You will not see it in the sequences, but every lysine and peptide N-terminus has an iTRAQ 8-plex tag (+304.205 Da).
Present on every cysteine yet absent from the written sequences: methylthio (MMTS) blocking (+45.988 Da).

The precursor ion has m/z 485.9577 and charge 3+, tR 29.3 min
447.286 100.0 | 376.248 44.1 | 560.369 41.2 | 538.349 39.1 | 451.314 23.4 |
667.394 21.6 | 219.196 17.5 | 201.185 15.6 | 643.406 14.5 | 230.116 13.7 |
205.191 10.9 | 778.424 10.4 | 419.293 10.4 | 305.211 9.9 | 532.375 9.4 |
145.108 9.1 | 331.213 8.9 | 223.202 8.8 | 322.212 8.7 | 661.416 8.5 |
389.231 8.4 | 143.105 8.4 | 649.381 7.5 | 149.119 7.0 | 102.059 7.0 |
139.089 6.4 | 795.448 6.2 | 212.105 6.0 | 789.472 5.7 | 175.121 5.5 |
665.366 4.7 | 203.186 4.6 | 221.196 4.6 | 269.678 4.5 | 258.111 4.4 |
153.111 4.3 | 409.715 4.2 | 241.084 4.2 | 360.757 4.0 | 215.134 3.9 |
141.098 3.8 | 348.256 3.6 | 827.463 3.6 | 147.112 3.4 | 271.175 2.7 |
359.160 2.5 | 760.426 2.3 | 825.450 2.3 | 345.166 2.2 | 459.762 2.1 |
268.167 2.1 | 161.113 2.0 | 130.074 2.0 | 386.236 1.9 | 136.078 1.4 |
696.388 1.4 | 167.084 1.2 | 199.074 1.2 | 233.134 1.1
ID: AAITQESK (0.99)
Chemical formula: C49[13C]14H110N16[15N]2O20
Share of listed intensity explained: 62%
Backbone bonds with an ion: 7 of 7
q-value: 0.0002
Peak labels:
- y(2) 2+, 269.68
- tag ion, 305.21
- a(1), 348.26
- b(1), 376.25
- a(2), 419.29
- b(2), 447.29
- y(1), 451.31
- a(3), 532.38
- y(2), 538.35
- b(3), 560.37
- b(4)-H2O, 643.41
- y(3)-H2O, 649.38
- b(4), 661.42
- y(3), 667.39
- y(4)-NH3, 778.42
- b(5), 789.47
- y(4), 795.45

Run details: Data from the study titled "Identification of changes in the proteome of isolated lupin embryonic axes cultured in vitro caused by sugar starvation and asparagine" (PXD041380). The study's record names Lupinus albus and Lupinus mutabilis. Sample details: material: embryonic axes; time: 96 h in vitro culture; medium: Heller medium. The proteins were cleaved with trypsin. Mass spectrometer used: Q Exactive.